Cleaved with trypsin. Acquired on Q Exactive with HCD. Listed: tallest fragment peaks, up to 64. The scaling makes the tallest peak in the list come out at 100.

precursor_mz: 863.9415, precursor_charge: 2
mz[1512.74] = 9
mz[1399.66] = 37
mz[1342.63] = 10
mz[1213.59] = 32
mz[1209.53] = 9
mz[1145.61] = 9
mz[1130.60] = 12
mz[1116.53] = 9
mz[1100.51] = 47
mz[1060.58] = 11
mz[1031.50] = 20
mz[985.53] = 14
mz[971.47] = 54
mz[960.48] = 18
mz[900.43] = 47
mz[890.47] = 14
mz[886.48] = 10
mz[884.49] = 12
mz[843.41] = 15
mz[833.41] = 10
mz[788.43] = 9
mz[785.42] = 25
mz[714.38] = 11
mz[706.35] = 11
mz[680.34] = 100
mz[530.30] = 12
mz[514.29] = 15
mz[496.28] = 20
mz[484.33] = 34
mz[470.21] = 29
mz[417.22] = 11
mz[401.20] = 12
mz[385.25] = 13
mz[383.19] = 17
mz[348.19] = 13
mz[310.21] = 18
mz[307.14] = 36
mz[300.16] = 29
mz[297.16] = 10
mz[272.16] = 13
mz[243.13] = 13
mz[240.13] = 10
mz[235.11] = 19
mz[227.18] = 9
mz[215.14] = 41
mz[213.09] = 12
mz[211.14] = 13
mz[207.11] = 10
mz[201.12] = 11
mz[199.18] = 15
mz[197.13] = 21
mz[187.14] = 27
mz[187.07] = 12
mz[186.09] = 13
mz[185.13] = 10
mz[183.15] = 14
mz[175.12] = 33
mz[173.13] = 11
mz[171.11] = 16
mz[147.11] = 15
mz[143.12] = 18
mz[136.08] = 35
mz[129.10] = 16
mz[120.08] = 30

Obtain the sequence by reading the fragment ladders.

For precursor m/z 863.9415 and charge 2+: neutral mass 1725.868 Da.

y series, read from the C-terminus, beginning at water plus a proton (19.018):
y1 147.11: +128.09 = K
y2 307.14: +160.03 = C(+57.02)
y3 470.21: +163.07 = Y
y5 680.34: +210.13 = possibly L/I + P
y6 843.41: +163.07 = Y
y7 900.43: +57.02 = G
y8 971.47: +71.04 = A
y9 1100.51: +129.04 = E
y10 1213.59: +113.08 = L/I
y11 1342.63: +129.04 = E
y12 1399.66: +57.03 = G
y13 1512.74: +113.08 = L/I
Delta mass, final y ion to intact peptide (MH+): 214.14 = possibly L/I + T

The b series is read from the N-terminus and starts from a proton (1.007):
b2 215.14: +214.13 = possibly L/I + T
b4 385.25: +170.11 = possibly A + V, or G + L/I
b5 514.29: +129.04 = E

That gives [214.13 Da]LGELEAGY[210.13 Da]YC[Carbamidomethyl]K; these steps do not settle the rest. Mass does not tell L from I, so L stands for either.

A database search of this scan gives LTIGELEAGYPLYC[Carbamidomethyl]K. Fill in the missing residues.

214.13: LT, 214.132 by calculation
210.13: PL, 210.137 by calculation
Peptide mass: 1725.865 Da (calculated).

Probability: 0.99
Peak annotations:
ion	m/z
y5	680.34
y8	971.47
y7	900.43
y9	1100.51
b2	215.14
y12	1399.66
y2	307.14
imm. Y	136.08
y10	1213.59
y3	470.21
int. IGE	300.16
a2	187.14
b2-H2O	197.13
b5-H2O	496.28
int. IG-CO	143.12
b3-H2O	310.21
int. IG	171.11
y1-H2O	129.10
y6	843.41
y1	147.11
b5	514.29
int. PL-CO	183.15
b4	385.25
int. EL	243.13
int. PL	211.14
int. GE	187.07
int. TIGE	401.20
y11	1342.63
y13	1512.74
Looks chimeric with: AYILNDGAILASGQSQTVADDPLVR (3+, m/z 863.12): y1 175.12, b2 235.11, b3 348.19, y4 484.33, y6 714.38, y7 785.42, y8 884.49, y9 985.53